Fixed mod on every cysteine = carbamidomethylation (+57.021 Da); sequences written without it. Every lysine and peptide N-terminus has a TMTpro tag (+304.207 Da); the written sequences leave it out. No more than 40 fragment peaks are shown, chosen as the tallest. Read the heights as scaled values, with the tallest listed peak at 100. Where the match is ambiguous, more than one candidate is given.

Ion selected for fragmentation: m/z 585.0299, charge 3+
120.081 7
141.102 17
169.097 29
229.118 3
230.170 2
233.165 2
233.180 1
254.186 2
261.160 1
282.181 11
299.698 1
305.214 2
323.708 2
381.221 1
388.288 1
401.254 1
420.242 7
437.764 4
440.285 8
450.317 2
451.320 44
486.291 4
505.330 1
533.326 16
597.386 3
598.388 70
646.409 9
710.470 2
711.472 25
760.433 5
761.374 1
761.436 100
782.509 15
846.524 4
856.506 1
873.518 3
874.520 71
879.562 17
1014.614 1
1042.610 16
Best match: DIIDLPALFK (99%)
PTMs: only the fixed ones
Elemental formula: C71[13C]14H139N13[15N]4O21
Calculated mass: 1752.0683 Da
Intensity explained: 93%
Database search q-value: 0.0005
Protein match: Protein-arginine deiminase type-2 (Padi2, Q08642)
Ion assignments:
120.081 7 Imm-F
141.102 17 internal PA-CO
169.097 29 internal PA
229.118 3 internal ID
230.170 2 unassigned
233.165 2 internal LF-CO
233.180 1 unassigned
254.186 2 unassigned
261.160 1 internal LF
282.181 11 internal LPA
299.698 1 y2++
305.214 2 intact tag
323.708 2 unassigned
381.221 1 unassigned
388.288 1 unassigned
401.254 1 unassigned
420.242 7 b1
437.764 4 unassigned
440.285 8 y5++
450.317 2 unassigned
451.320 44 y1
486.291 4 unassigned
505.330 1 a2
533.326 16 b2
597.386 3 unassigned
598.388 70 y2
646.409 9 b3
710.470 2 unassigned
711.472 25 y3
760.433 5 unassigned
761.374 1 unassigned
761.436 100 b4
782.509 15 y4
846.524 4 a5
856.506 1 b5-H2O
873.518 3 unassigned
874.520 71 b5
879.562 17 y5
1014.614 1 a7
1042.610 16 b7

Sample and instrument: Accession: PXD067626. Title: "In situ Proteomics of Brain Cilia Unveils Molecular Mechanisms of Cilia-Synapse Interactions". The sample was sourced from Mus musculus. Sample details: extract: streptavidin-enriched biotinylated proteins; fraction: fraction 9. Proteins were subjected to digestion with trypsin. MS/MS fragmentation: HCD.